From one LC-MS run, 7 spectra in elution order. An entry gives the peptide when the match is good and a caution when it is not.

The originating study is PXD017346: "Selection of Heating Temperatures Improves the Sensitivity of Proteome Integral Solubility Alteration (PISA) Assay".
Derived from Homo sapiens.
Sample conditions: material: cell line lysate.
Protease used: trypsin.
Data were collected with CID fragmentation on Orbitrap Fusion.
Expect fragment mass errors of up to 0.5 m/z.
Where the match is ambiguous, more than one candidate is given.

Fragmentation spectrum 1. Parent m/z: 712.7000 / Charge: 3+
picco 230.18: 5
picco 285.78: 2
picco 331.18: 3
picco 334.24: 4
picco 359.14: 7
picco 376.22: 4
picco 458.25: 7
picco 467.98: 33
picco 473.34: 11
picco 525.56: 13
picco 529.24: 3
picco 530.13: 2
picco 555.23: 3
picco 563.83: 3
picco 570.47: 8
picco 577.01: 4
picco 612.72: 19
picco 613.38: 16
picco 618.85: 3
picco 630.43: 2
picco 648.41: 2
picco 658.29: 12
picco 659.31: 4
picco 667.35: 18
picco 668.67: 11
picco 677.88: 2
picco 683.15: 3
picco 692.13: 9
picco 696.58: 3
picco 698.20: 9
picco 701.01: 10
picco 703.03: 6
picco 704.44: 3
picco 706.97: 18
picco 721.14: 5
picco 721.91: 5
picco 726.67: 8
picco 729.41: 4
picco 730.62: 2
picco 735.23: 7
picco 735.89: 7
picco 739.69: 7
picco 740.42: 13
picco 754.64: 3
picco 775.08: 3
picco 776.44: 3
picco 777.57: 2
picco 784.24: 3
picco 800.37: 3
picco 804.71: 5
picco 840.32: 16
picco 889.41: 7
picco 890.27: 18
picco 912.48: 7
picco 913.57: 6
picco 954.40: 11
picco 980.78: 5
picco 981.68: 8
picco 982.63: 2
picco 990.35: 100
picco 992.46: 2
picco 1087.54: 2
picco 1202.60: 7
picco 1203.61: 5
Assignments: {"y1": 376.22, "y2": 473.34, "y3": 570.47, "y3 2+": 285.78, "y4": 667.35, "y4 2+": 334.24, "y7": 912.48, "y8 2+": 525.56, "y11 2+": 668.67, "y12 2+": 704.44, "y15 2+": 840.32, "y16 2+": 889.41, "b1": 359.14, "b2": 458.25, "b3": 529.24, "b4": 658.29, "b5": 729.41, "b6": 800.37, "b9": 1087.54, "b10 2+": 612.72, "b11 2+": 648.41, "b12 2+": 692.13, "b13 2+": 735.23, "a1": 331.18, "prec-H2O 3+": 706.97, "b4 iso1": 659.31, "y7 iso1": 913.57}
Candidates, best first: {"[TMT6plex]-EVAEAATGEDASSPPPK[TMT6plex] plus a sodium ion in place of a proton (+21.982 Da), site not determined": "90%"}
From protein: Synaptic vesicle membrane protein VAT-1 homolog (VAT1, Q99536) | Organism: Homo sapiens

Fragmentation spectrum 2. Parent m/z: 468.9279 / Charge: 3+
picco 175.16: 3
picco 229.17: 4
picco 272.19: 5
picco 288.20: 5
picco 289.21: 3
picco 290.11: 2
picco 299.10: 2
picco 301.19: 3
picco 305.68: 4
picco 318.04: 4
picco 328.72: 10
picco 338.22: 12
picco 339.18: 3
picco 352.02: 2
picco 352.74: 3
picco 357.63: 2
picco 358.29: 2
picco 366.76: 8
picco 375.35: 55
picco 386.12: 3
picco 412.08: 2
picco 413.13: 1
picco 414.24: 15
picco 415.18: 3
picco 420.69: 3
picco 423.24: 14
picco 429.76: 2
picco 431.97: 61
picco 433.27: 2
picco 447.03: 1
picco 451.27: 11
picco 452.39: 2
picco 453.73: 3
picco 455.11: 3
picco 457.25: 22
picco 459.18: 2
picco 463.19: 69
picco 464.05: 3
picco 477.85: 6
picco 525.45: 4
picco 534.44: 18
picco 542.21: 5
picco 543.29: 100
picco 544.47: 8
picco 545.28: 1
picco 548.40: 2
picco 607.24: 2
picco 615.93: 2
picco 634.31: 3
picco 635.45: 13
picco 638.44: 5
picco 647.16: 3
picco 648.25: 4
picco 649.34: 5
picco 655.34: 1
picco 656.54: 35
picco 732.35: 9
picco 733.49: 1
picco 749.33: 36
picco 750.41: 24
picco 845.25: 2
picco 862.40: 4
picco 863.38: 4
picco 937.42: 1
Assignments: {"y1": 175.16, "y2": 338.22, "y3": 451.27, "y5": 634.31, "y6": 749.33, "y6 2+": 375.35, "y7": 862.40, "y7 2+": 431.97, "b1": 301.19, "b2": 414.24, "b3": 543.29, "b4": 656.54, "b4 2+": 328.72, "b6 2+": 420.69, "b7 2+": 477.85, "b8 2+": 534.44, "b9 2+": 615.93, "y6-NH3": 732.35, "b4-H2O": 638.44, "prec-H2O 3+": 463.19, "b2 iso1": 415.18, "y3 iso1": 452.39, "b3 iso1": 544.47, "y6-NH3 iso1": 733.49}
Candidates, best first: {"[TMT6plex]-ALELDS[Dehydrated]NLYR": "65%", "[TMT6plex]-ALELD[Dehydrated]SNLYR": "25%"}
Same sequence; the site is what is uncertain.
From protein: Myosin-9 (MYH9, P35579) | Organism: Homo sapiens

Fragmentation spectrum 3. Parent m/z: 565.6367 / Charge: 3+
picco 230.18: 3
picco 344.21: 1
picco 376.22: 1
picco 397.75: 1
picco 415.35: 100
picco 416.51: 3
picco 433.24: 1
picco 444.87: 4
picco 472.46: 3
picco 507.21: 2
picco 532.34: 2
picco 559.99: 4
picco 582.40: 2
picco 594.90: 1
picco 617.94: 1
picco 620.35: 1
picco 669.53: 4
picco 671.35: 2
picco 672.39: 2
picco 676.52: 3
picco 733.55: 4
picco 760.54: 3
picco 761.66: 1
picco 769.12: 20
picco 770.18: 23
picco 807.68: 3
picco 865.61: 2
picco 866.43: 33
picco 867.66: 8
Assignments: {"y1": 376.22, "y2": 433.24, "y3": 532.34, "y9 2+": 676.52, "b1": 344.21, "b2": 507.21, "b3": 620.35, "b5 2+": 444.87, "b7 2+": 582.40, "y2-H2O": 415.35, "y2-H2O iso1": 416.51}
Candidates, best first: {"[TMT6plex]-NYIMDFQVGK[TMT6plex], carrying a sodium ion in place of a proton (+21.982 Da) at an undetermined site": "40%"}

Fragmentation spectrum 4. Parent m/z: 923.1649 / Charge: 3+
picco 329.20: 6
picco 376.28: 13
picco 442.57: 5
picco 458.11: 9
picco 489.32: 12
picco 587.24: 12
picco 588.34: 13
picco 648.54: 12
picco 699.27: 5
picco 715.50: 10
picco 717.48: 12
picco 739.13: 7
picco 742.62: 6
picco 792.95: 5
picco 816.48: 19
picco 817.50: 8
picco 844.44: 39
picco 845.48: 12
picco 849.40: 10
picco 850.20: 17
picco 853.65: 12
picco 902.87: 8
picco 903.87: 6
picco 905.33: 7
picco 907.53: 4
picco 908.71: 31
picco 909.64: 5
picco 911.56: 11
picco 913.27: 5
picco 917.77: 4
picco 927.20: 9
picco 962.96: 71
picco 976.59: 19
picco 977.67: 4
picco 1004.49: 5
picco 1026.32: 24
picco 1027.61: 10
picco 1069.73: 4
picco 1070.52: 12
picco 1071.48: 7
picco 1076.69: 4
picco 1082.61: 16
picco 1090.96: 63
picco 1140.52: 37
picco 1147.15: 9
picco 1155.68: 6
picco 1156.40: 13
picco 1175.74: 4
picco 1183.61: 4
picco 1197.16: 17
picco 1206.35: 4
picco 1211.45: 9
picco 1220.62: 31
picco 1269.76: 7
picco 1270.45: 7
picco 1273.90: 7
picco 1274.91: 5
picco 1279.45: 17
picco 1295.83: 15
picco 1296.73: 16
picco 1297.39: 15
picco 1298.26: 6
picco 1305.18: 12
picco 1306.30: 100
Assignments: {"y1": 376.28, "y2": 489.32, "y3": 588.34, "y9": 1295.83, "y9 2+": 648.54, "y11 2+": 742.62, "y12 2+": 792.95, "y13 2+": 849.40, "y15 2+": 962.96, "y19 2+": 1220.62, "b1": 329.20, "b3": 587.24, "b4": 715.50, "b5": 844.44, "b7": 1070.52, "b8": 1183.61, "b18 2+": 1140.52, "a5": 816.48, "y17 2+ or b17 2+": 1090.96, "b5 iso1": 845.48, "b7 iso1": 1071.48}
Candidates, best first: {"[TMT6plex]-VEEQEPELTSTPNFVVEVIK[TMT6plex] with a sodium ion in place of a proton (+21.982 Da) (unlocalised)": "90%"}
From protein: Complement component 1 Q subcomponent-binding protein, mitochondrial (C1QBP, Q07021) | Organism: Homo sapiens

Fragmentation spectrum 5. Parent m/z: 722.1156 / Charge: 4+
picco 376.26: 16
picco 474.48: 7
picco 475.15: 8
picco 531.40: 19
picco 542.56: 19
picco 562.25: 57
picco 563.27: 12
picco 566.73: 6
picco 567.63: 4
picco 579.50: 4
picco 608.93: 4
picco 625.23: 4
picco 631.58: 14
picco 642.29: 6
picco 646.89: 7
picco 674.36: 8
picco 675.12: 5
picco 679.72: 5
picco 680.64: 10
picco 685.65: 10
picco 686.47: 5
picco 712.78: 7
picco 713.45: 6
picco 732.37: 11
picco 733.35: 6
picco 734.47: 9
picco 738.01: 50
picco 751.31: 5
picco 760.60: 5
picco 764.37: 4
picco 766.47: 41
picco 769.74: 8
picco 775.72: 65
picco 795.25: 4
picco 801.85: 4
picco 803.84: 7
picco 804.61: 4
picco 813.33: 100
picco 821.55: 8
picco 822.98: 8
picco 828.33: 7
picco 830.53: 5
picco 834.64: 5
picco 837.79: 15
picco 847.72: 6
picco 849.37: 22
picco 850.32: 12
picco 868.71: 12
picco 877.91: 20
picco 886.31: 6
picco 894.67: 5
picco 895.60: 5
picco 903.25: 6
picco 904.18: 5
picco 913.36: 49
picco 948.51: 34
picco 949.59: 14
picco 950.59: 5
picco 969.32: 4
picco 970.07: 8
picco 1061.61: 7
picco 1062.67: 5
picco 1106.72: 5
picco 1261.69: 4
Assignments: -
Candidates, best first: unidentified

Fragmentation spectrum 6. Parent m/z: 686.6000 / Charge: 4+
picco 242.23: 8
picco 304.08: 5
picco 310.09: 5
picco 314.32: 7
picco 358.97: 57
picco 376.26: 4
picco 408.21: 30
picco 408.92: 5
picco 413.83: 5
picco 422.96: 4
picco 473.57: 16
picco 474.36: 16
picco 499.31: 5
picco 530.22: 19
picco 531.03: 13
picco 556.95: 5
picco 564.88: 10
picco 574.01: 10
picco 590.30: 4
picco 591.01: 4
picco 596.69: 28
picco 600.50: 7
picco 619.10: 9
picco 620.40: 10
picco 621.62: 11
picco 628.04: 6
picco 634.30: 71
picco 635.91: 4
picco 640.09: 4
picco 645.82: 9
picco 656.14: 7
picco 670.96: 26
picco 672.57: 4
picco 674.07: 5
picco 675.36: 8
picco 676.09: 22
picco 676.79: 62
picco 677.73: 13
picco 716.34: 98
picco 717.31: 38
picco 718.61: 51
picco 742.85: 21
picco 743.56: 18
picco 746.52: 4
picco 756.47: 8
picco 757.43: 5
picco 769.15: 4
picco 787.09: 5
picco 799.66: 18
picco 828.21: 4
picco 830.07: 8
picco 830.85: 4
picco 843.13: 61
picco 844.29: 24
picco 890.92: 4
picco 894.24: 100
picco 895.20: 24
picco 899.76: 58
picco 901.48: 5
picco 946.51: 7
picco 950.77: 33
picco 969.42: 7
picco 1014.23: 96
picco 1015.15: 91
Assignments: {"y5": 619.10, "y5 2+": 310.09, "y6": 716.34, "y6 2+": 358.97, "y12 2+": 742.85, "y13 2+": 799.66, "y14 2+": 843.13, "y15 2+": 899.76, "b3": 590.30, "b5 2+": 408.21, "b6": 946.51, "b11 2+": 756.47, "b12 2+": 830.07, "b13 2+": 894.24, "b14 2+": 950.77, "y2-H2O": 304.08, "y6 iso1": 717.31}
Candidates, best first: {"[TMT6plex]-LSC[Carbamidomethyl]QPMLSLDDFQLQPPVTFR and a sodium ion in place of a proton (+21.982 Da), position not fixed by the fragments": "90%"}
From protein: Nucleoplasmin-3 (NPM3, O75607) | Organism: Homo sapiens

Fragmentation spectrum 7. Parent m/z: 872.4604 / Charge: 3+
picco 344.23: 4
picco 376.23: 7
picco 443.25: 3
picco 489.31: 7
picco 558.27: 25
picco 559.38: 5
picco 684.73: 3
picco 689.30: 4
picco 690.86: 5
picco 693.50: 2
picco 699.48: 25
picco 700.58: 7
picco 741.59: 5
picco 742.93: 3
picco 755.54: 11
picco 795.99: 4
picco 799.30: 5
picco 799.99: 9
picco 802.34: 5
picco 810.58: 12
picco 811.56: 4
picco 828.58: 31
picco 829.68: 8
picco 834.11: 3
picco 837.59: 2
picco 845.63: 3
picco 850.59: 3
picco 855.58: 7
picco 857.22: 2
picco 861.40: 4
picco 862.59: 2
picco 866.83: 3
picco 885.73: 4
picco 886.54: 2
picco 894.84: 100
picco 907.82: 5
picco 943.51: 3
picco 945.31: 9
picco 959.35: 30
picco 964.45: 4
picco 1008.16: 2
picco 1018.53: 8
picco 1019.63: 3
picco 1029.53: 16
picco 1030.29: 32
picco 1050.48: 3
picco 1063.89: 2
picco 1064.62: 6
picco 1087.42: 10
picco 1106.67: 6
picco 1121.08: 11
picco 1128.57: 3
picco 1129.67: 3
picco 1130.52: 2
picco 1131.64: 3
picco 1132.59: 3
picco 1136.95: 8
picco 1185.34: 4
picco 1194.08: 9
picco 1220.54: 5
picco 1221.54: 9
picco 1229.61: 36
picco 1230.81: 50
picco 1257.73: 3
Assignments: -
Candidates, best first: unidentified